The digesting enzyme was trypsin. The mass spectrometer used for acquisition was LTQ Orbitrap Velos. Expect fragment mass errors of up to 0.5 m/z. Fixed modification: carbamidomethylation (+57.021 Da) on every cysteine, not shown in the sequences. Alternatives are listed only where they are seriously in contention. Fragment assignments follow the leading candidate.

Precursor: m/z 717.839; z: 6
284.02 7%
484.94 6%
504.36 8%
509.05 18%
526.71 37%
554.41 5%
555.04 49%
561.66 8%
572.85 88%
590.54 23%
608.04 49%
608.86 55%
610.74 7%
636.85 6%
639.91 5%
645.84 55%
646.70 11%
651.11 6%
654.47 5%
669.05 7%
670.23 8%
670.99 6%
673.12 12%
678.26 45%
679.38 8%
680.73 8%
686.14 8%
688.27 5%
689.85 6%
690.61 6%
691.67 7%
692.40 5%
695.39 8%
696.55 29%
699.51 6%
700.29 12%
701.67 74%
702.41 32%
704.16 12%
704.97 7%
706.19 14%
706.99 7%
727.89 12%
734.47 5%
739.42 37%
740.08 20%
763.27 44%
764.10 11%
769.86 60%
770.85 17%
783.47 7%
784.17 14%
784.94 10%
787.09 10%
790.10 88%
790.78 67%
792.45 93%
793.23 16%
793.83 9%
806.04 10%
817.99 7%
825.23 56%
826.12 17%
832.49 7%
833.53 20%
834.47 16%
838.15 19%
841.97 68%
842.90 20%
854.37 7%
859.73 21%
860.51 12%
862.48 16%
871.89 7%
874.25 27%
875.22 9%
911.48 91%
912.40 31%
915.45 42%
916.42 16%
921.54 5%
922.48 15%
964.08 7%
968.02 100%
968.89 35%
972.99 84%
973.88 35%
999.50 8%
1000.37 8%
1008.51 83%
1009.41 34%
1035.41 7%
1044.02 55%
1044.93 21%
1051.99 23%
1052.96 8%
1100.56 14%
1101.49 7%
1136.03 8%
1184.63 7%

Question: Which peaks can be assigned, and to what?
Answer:
* 695.39 = y6+
* 727.89 = y12++
* 739.42 = b20+++
* 763.27 = b21+++
* 769.86 = b13++
* 790.10 = y21+++
* 792.45 = y13++
* 825.23 = b23+++
* 841.97 = y14++
* 874.25 = b24+++
* 911.48 = b16++
* 915.45 = y15++
* 922.48 = y25+++
* 968.02 = b17++
* 972.99 = y16++
* 1008.51 = y17++
* 1051.99 = b19++
* 1100.56 = y19++
* 1136.03 = y20++
* 1184.63 = y21++

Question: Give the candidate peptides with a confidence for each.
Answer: KAHCLSEVEHDTMPADLPAIAADFVEDQEVCKNYAEAK (0.99)